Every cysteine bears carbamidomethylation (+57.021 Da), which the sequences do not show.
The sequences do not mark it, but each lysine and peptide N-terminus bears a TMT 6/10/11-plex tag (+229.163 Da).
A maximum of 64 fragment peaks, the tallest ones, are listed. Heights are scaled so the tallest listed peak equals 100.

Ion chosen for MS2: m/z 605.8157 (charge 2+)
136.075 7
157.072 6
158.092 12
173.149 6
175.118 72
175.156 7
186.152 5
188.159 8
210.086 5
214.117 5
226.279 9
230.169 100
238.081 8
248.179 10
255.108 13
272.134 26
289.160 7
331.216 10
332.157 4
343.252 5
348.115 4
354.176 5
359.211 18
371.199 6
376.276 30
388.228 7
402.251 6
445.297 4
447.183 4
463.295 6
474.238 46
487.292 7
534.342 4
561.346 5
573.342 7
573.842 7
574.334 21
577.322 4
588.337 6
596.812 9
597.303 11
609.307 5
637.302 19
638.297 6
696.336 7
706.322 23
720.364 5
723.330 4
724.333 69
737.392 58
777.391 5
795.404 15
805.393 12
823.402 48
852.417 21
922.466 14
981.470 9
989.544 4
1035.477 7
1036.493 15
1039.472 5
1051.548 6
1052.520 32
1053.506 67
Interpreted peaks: 175.118 y1 +R, 289.160 y2 +N, 388.228 y3 +V, 487.292 y4 +V, 574.334 y5 +S, 737.392 y6 +Y, 852.417 y7 +D, 359.211 b1 +E, 474.238 b2 +D, 637.302 b3 +Y, 724.333 b4 +S, 823.402 b5 +V, 922.466 b6 +V, 158.092 y1-NH3, 272.134 y2-NH3, 371.199 y3-NH3, 720.364 y6-NH3, 706.322 b4-H2O, 805.393 b5-H2O, 331.216 a1, 609.307 a3, 696.336 a4, 795.404 a5, 596.812 p-H2O²⁺, 597.303 p-NH3²⁺, 214.117 internal-VN, 136.075 imm(Y), 230.169 intact tag
Best hit: EDYSVVNR (high)
Mods: only the fixed ones
Theoretical neutral mass: 1209.6193 Da
Mass error: -2.0 ppm
Matched intensity: 66%
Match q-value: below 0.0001
Species: Homo sapiens
Measured neutral mass: 1209.617 Da

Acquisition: Organism of origin: Homo sapiens. The study examines how the kinase MST4 drives osteosarcoma cell proliferation. SaOS-2 osteosarcoma cells overexpressing MST4 were compared with empty-vector control cells (three dish replicates each) by TMT-labelled quantitative proteomics, with follow-up PRM validation and siRNA knockdown of candidate proteins. Recorded for this sample: strain: SaOS-2; material: osteosarcoma cells; tmt mix: MST4 overexpression and empty vector control, three replicates each. Proteolytic enzyme: trypsin. Fragmentation by HCD; spectra measured on Orbitrap Fusion.